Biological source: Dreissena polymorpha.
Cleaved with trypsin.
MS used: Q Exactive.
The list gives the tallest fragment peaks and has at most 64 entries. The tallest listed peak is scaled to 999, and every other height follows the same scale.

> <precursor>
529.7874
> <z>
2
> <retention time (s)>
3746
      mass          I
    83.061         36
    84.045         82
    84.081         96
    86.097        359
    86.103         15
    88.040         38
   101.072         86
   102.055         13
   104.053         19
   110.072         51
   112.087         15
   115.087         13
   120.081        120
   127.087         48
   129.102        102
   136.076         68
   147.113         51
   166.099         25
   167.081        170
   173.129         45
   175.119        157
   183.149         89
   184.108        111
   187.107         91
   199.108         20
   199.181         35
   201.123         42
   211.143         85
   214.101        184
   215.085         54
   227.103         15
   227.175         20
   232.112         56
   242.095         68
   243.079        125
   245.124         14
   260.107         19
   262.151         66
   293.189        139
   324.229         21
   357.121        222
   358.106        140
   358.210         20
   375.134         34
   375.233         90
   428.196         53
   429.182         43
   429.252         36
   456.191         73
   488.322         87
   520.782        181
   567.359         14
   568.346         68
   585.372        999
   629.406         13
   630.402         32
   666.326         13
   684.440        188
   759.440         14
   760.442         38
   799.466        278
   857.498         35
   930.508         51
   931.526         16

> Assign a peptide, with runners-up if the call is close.
QMDVPLLSR
Probability: 95%

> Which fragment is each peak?
175.119: y1
262.151: y2
375.233: y3
488.322: y4
585.372: y5
293.189: y5^2+
684.440: y6
799.466: y7
930.508: y8
260.107: b2
375.134: b3
245.124: y2-NH3
358.210: y3-NH3
567.359: y5-H2O
568.346: y5-NH3
242.095: b2-H2O
243.079: b2-NH3
357.121: b3-H2O
358.106: b3-NH3
456.191: b4-H2O
666.326: b6-H2O
101.072: a1
232.112: a2
520.782: parent-H2O^2+
173.129: LS-CO internal
183.149: PL-CO internal
199.181: LL-CO internal
201.123: LS internal
211.143: PL internal
227.175: LL internal
324.229: PLL internal
84.045: imm Q-NH3
86.097: imm L/I
88.040: imm D
104.053: imm M
112.087: imm R-NH3

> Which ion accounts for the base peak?
You are looking at y5 at m/z 585.372, which corresponds to the last 5 residues (PLLSR), charge 1+.